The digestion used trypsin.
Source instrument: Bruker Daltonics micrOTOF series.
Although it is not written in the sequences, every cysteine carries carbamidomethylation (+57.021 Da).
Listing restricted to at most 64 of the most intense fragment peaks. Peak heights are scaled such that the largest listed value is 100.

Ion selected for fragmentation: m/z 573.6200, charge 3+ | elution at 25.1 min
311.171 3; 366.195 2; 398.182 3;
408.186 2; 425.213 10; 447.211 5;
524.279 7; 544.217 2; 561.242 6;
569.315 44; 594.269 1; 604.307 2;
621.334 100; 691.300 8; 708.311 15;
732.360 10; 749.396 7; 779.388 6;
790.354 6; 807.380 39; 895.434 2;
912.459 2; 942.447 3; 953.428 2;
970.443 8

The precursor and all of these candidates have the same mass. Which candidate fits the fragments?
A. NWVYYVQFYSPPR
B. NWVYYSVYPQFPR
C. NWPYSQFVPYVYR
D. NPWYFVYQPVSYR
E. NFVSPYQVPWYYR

The answer is D. Matched b and y fragment ions: 0 for A, 0 for B, 2 for C, 11 for D and 0 for E.

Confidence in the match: very high
Fragment ions:
* 425.21 = y3
* 524.28 = y4
* 621.33 = y5
* 311.17 = y5 2+
* 749.40 = y6
* 912.46 = y7
* 398.18 = b3
* 561.24 = b4
* 708.31 = b5
* 807.38 = b6
* 970.44 = b7
* 408.19 = y3-NH3
* 604.31 = y5-NH3
* 732.36 = y6-NH3
* 366.20 = y6-H2O 2+
* 895.43 = y7-NH3
* 544.22 = b4-NH3
* 790.35 = b6-NH3
* 779.39 = a6
* 942.45 = a7
* 594.27 = internal PWYF